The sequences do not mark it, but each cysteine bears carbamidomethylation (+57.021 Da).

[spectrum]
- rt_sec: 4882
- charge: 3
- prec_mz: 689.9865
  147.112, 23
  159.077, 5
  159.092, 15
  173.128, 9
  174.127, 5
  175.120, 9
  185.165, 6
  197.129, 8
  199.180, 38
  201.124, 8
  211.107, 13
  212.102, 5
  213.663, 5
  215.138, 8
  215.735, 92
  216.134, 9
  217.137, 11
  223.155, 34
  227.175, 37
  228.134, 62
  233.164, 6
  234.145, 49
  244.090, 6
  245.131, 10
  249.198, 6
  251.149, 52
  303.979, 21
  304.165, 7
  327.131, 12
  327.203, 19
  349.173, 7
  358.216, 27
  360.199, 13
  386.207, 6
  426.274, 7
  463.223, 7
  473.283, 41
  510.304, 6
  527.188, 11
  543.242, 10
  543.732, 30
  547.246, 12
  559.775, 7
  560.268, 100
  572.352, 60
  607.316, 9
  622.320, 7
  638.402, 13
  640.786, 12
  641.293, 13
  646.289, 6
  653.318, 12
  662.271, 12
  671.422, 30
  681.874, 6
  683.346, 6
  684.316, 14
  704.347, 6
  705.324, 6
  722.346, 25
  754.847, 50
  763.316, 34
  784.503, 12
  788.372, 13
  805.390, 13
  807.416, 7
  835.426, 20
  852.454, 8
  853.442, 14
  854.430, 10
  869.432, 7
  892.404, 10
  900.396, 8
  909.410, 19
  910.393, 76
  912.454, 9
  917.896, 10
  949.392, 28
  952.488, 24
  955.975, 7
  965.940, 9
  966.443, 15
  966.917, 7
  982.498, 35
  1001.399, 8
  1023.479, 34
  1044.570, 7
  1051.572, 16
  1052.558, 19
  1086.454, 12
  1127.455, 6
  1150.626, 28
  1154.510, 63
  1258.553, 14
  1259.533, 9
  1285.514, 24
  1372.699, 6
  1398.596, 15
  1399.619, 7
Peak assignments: no assignments
Plausible peptides: no confident match
Measured neutral mass: 2066.938 Da

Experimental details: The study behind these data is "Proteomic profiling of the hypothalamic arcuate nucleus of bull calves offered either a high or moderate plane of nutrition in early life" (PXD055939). Taxon: Bos taurus. Sample details: material: hypothalamic arcuate nucleus. Cleaved with trypsin. Acquisition: HCD on Q Exactive HF.